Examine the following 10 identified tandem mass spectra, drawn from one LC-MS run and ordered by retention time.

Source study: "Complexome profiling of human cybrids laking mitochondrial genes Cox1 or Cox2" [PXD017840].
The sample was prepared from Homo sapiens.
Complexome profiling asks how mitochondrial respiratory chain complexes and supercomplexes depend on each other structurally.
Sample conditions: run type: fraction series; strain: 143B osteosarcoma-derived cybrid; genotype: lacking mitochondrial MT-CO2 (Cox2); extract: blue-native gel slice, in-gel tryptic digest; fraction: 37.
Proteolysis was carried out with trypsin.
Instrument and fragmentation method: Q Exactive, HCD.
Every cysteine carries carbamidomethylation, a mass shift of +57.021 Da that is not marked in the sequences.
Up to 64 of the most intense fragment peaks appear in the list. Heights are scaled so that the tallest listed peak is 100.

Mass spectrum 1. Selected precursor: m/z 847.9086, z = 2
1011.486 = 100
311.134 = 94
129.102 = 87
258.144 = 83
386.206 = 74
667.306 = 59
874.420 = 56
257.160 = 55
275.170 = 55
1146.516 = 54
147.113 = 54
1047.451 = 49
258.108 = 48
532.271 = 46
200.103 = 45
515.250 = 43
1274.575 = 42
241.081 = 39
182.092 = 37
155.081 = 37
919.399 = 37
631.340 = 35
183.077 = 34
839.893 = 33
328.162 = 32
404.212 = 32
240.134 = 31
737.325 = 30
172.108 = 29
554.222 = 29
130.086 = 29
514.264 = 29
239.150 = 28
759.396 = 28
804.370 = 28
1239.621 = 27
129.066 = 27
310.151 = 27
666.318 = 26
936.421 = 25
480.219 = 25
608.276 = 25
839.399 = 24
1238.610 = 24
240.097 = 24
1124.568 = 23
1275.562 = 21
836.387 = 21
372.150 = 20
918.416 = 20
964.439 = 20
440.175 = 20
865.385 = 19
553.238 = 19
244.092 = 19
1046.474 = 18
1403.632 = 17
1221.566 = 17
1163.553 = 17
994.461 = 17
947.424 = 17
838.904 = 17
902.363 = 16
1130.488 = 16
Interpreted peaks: 147.11 = y1 | 275.17 = y2 | 404.21 = y3 | 532.27 = y4 | 631.34 = y5 | 759.40 = y6 | 874.42 = y7 | 1011.49 = y8 | 1124.57 = y9 | 1238.61 = y10 | 200.10 = b2 | 328.16 = b3 | 936.42 = b8 | 1163.55 = b10 | 129.10 = y1-18 | 130.09 = y1-17 | 257.16 = y2-18 | 258.14 = y2-17 | 386.21 = y3-18 | 514.26 = y4-18 | 515.25 = y4-17 | 994.46 = y8-17 | 1221.57 = y10-17 | 182.09 = b2-18 | 183.08 = b2-17 | 310.15 = b3-18 | 311.13 = b3-17 | 440.18 = b4-17 | 553.24 = b5-18 | 554.22 = b5-17 | 666.32 = b6-18 | 667.31 = b6-17 | 804.37 = b7-17 | 918.42 = b8-18 | 919.40 = b8-17 | 1046.47 = b9-18 | 1047.45 = b9-17 | 1146.52 = b10-17 | 1274.58 = b11-17 | 1403.63 = b12-17 | 172.11 = a2 | 838.90 = prec-18(2+) | 839.40 = prec-17(2+) | 240.10 = internal QE-18 | 244.09 = internal EN | 258.11 = internal QE | 372.15 = internal QEN | 480.22 = internal NLHD | 839.89 = prec-17(2+) isotope | 1239.62 = y10 isotope
Likeliest peptide: QAQENLHDQVQEQK (prob. 0.99)
Theoretical neutral mass: 1693.8020 Da
Precursor mass error: +0.4 ppm
Explained intensity: 84%

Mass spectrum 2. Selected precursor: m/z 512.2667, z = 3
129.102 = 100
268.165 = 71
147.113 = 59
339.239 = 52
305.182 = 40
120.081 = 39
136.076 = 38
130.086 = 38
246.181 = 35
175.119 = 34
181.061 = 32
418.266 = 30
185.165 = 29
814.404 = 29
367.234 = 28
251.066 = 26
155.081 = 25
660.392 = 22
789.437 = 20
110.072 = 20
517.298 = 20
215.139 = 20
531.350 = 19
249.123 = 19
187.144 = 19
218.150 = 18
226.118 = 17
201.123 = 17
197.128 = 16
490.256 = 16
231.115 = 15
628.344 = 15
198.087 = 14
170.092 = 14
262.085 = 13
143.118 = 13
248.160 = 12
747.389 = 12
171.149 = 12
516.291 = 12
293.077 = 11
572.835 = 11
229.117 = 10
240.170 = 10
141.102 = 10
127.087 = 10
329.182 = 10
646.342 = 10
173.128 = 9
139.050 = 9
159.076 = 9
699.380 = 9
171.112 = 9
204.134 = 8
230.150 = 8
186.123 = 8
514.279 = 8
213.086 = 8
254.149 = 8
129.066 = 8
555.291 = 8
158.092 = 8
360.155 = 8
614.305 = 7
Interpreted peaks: 147.11 = y1 | 248.16 = y2 | 305.18 = y3 | 418.27 = y4 | 531.35 = y5 | 660.39 = y6 | 789.44 = y7 | 516.29 = y9(2+) | 572.84 = y10(2+) | 262.09 = b2 | 129.10 = y1-18 | 130.09 = y1-17 | 230.15 = y2-18 | 201.12 = y4-17(2+) | 628.34 = y11-18(2+) | 198.09 = b2-64
Likeliest peptide: NM[+15.9949]EINKEELLGTK (prob. 0.99)
Theoretical neutral mass: 1533.7709 Da
Precursor mass error: +4.8 ppm
Explained intensity: 33%

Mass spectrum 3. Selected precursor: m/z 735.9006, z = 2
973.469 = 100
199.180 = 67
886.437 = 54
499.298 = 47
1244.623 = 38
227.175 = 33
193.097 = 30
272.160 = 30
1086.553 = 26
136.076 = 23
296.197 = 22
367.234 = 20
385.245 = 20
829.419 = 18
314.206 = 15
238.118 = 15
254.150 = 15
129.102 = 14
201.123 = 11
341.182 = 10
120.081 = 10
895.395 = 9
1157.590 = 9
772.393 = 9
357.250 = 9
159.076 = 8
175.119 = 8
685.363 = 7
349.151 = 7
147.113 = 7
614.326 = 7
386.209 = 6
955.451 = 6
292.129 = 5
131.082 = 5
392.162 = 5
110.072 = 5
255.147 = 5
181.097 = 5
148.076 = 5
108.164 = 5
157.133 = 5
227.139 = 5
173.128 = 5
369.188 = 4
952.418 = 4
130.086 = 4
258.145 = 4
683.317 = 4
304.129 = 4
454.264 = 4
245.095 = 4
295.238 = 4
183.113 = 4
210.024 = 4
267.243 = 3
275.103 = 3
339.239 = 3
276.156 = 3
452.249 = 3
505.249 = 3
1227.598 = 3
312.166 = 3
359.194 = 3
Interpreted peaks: 175.12 = y1 | 499.30 = y5 | 614.33 = y6 | 685.36 = y7 | 772.39 = y8 | 829.42 = y9 | 886.44 = y10 | 973.47 = y11 | 1086.55 = y12 | 1157.59 = y13 | 1244.62 = y14 | 227.18 = b2 | 314.21 = b3 | 385.25 = b4 | 255.15 = y2-17 | 312.17 = y3-17 | 369.19 = y4-17 | 955.45 = y11-18 | 1227.60 = y14-17 | 296.20 = b3-18 | 367.23 = b4-18 | 199.18 = a2 | 357.25 = a4 | 131.08 = internal SA-28 | 159.08 = internal SA | 173.13 = internal IS-28 | 183.11 = internal IS-18 | 201.12 = internal IS | 254.15 = internal ISA-18 | 258.15 = internal LSG | 272.16 = internal ISA | 359.19 = internal SALS
Likeliest peptide: IISALSGGSADLGGPR (prob. 0.99)
Theoretical neutral mass: 1469.7838 Da
Precursor mass error: +1.9 ppm
Explained intensity: 73%

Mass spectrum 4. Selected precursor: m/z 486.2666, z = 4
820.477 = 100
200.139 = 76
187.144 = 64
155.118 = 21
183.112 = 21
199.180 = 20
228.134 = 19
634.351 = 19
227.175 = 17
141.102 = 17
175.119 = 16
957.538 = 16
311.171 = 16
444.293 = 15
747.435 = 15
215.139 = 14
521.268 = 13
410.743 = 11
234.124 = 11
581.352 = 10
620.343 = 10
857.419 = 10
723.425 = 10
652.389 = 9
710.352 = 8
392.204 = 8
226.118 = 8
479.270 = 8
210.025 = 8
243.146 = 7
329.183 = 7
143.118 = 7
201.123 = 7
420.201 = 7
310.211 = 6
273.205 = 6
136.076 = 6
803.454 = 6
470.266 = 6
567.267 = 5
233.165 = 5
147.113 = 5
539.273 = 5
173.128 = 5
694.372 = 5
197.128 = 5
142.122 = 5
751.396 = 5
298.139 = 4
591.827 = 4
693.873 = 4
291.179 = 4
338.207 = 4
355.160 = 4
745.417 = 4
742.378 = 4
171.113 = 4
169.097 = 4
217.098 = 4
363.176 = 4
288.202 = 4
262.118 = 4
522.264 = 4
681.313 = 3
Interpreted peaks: 175.12 = y1 | 288.20 = y2 | 444.29 = y4 | 581.35 = y5 | 291.18 = y5(2+) | 652.39 = y6 | 723.43 = y7 | 820.48 = y8 | 410.74 = y8(2+) | 957.54 = y9 | 479.27 = y9(2+) | 591.83 = y11(2+) | 620.34 = y12(2+) | 693.87 = y13(2+) | 228.13 = b2 | 329.18 = b3 | 803.45 = y8-17 | 311.17 = b3-18 | 200.14 = a2 | 141.10 = internal PA-28 | 169.10 = internal PA | 187.14 = internal IT-28 | 197.13 = internal IT-18 | 215.14 = internal IT | 226.12 = internal PQ | 234.12 = internal NF-28 | 262.12 = internal NF | 363.18 = internal PQH | 420.20 = internal GPQH | 694.37 = y13(2+) isotope
Likeliest peptide: NITLNFGPQHPAAHGVLR (prob. 0.99)
Theoretical neutral mass: 1941.0333 Da
Precursor mass error: +2.0 ppm
Explained intensity: 64%

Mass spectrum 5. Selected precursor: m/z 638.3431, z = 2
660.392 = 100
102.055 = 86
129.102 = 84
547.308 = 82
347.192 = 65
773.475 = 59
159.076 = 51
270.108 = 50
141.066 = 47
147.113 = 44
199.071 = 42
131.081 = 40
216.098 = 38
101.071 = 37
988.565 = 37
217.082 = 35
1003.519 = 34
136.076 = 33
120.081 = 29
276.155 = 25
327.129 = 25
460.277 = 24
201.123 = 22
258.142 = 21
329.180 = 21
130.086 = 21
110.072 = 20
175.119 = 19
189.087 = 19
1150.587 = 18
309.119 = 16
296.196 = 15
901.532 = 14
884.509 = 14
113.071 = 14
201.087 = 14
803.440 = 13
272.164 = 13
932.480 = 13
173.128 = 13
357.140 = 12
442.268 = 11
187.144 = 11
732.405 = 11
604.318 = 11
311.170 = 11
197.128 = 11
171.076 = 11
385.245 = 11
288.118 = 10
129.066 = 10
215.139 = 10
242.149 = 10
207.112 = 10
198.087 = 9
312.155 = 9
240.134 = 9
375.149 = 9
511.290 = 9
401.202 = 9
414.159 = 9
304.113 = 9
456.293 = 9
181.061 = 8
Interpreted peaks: 147.11 = y1 | 276.16 = y2 | 347.19 = y3 | 460.28 = y4 | 547.31 = y5 | 660.39 = y6 | 773.48 = y7 | 901.53 = y8 | 988.57 = y9 | 159.08 = b2 | 288.12 = b3 | 375.15 = b4 | 129.10 = y1-18 | 130.09 = y1-17 | 258.14 = y2-18 | 329.18 = y3-18 | 442.27 = y4-18 | 884.51 = y8-17 | 141.07 = b2-18 | 270.11 = b3-18 | 357.14 = b4-18 | 131.08 = a2 | 173.13 = internal LS-28 | 189.09 = internal SE-28 | 198.09 = internal SQ-18 | 199.07 = internal SE-18 | 201.09 = internal AE | 201.12 = internal LS | 216.10 = internal SQ | 217.08 = internal SE | 242.15 = internal QI | 304.11 = internal SES | 385.25 = internal LSIA | 401.20 = internal SIAE | 101.07 = imm(Q) | 102.06 = imm(E)
Likeliest peptide: ASESQILSIAEK (prob. 0.99)
Theoretical neutral mass: 1274.6718 Da
Precursor mass error: -0.1 ppm
Explained intensity: 74%

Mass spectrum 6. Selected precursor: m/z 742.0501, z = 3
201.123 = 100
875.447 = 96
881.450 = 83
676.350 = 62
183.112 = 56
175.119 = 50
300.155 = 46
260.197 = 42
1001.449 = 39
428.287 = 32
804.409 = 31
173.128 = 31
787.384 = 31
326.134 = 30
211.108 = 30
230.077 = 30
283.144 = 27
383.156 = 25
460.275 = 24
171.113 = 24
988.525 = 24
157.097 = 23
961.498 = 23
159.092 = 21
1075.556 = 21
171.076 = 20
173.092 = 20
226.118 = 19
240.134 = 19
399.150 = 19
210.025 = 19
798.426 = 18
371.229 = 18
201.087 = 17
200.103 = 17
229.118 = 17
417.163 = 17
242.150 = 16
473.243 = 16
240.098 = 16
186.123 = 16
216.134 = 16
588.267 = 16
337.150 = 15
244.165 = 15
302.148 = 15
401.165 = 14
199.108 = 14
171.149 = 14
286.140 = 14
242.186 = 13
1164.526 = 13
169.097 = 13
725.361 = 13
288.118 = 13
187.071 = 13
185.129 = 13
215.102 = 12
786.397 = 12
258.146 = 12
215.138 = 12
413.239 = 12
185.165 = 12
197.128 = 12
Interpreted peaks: 260.20 = y2 | 460.28 = y4 | 676.35 = y6 | 804.41 = y7 | 875.45 = y8 | 988.53 = y9 | 1075.56 = y10 | 171.11 = b2 | 300.16 = b3 | 413.24 = b4 | 961.50 = b8 | 242.19 = y2-18 | 371.23 = y3-18 | 786.40 = y7-18 | 787.38 = y7-17 | 288.12 = internal SEA | 417.16 = internal SEAE
Likeliest peptide: LGELKEQYSTSLAQSEAELK (prob. 0.99)
Theoretical neutral mass: 2223.1271 Da
Precursor mass error: +0.6 ppm
Explained intensity: 32%

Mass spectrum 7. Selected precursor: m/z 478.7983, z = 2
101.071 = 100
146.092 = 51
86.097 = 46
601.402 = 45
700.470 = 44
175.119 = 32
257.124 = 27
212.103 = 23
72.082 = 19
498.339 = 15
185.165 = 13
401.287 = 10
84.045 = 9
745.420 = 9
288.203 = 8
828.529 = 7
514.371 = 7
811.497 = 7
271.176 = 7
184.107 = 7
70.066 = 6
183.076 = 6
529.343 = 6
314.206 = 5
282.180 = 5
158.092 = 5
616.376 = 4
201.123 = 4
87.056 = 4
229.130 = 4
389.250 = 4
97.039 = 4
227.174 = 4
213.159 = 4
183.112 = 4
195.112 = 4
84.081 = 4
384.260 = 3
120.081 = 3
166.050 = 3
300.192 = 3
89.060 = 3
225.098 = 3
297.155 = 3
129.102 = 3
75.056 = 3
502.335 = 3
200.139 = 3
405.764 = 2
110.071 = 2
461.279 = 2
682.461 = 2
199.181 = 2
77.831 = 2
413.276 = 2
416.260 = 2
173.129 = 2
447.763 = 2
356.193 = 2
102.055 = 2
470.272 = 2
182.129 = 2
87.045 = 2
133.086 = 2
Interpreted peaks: 175.12 = y1 | 288.20 = y2 | 401.29 = y3 | 529.34 = y4 | 201.12 = b2 | 314.21 = b3 | 158.09 = y1-17 | 271.18 = y2-17 | 384.26 = y3-17 | 183.11 = b2-18 | 173.13 = a2 | 356.19 = internal LNQ | 72.08 = imm(V) | 84.05 = imm(Q-17) | 86.10 = imm(L/I) | 87.06 = imm(N) | 101.07 = imm(Q)
Likeliest peptide: TVLNQILR (prob. 0.85)
Theoretical neutral mass: 955.5815 Da
Precursor mass error: +0.6 ppm
Explained intensity: 42%

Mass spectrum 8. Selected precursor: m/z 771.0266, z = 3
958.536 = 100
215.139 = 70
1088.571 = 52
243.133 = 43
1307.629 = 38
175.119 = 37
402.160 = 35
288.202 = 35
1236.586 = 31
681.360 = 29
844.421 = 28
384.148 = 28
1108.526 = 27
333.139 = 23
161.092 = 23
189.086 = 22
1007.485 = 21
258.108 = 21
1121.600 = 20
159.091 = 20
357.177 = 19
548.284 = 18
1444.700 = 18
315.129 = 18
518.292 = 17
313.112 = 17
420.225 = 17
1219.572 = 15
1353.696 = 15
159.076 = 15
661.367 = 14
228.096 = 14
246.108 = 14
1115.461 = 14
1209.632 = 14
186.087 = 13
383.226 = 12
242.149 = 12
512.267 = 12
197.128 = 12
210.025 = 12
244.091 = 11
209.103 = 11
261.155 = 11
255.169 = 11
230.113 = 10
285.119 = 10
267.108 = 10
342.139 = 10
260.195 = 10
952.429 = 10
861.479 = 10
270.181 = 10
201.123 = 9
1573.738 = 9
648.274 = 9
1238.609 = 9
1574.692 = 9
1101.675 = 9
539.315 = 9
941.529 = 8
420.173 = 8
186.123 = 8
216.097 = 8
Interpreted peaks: 175.12 = y1 | 288.20 = y2 | 518.29 = y4 | 681.36 = y5 | 844.42 = y6 | 1007.49 = y7 | 1108.53 = y8 | 1236.59 = y9 | 1307.63 = y10 | 1444.70 = y11 | 1573.74 = y12 | 243.13 = b2 | 357.18 = b3 | 1219.57 = y9-17 | 215.14 = a2 | 315.13 = internal ENA
Likeliest peptide: LENAFYEHAQTYYYTEIR (prob. 0.99)
Theoretical neutral mass: 2310.0593 Da
Precursor mass error: -0.6 ppm
Explained intensity: 37%

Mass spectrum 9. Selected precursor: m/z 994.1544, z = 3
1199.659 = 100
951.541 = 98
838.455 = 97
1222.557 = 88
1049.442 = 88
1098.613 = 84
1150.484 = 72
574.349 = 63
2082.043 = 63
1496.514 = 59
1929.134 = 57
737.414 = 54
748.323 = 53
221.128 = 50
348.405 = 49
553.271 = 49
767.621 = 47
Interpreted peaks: 574.35 = y5 | 737.41 = y6 | 838.46 = y7 | 951.54 = y8 | 1098.61 = y9 | 1199.66 = y10 | 748.32 = b6 | 1049.44 = b9 | 1150.48 = b10
Likeliest peptide: [-17.0265]-QELEQHSVDTASTSDAVTFITYVQSLK (prob. 0.90)
Theoretical neutral mass: 2979.4349 Da
Precursor mass error: +2.2 ppm
Explained intensity: 61%

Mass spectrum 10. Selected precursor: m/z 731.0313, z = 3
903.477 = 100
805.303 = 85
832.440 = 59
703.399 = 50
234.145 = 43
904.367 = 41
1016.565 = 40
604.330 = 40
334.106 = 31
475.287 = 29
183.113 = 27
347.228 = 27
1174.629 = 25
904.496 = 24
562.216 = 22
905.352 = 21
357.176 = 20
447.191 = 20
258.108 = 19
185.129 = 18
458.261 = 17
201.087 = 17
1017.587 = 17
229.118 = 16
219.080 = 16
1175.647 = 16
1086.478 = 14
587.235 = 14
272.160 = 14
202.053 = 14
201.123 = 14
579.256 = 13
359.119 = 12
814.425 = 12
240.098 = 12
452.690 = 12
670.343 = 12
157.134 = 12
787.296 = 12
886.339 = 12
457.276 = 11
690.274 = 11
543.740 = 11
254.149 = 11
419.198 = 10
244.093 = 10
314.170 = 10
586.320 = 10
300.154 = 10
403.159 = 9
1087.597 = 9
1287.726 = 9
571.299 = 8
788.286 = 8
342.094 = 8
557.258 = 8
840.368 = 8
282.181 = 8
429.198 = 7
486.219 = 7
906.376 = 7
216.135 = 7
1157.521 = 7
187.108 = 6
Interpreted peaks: 234.15 = y2 | 347.23 = y3 | 475.29 = y4 | 604.33 = y5 | 703.40 = y6 | 832.44 = y7 | 903.48 = y8 | 1016.57 = y9 | 1087.60 = y10 | 1174.63 = y11 | 1287.73 = y12 | 219.08 = b2 | 334.11 = b3 | 447.19 = b4 | 562.22 = b5 | 690.27 = b6 | 805.30 = b7 | 904.37 = b8 | 216.14 = y2-18 | 457.28 = y4-18 | 458.26 = y4-17 | 586.32 = y5-18 | 814.43 = y7-18 | 787.30 = b7-18 | 840.37 = b8-64 | 1086.48 = b10-18 | 1157.52 = b11-18 | 419.20 = a4 | 157.13 = internal AL-28 | 183.11 = internal LS-18 | 185.13 = internal AL | 201.09 = internal AE | 201.12 = internal LS | 229.12 = internal DL | 240.10 = internal EQ-18 | 244.09 = internal DQ | 254.15 = internal LSA-18 | 258.11 = internal EQ | 272.16 = internal LSA | 300.15 = internal AEV | 314.17 = internal LAE | 357.18 = internal LDQ | 359.12 = internal DQD | 429.20 = internal AEVE | 486.22 = internal EVEQ
Likeliest peptide: AM[+15.9949]DLDQDVLSALAEVEQLSK (prob. 0.99)
Theoretical neutral mass: 2190.0726 Da
Precursor mass error: -0.2 ppm
Explained intensity: 81%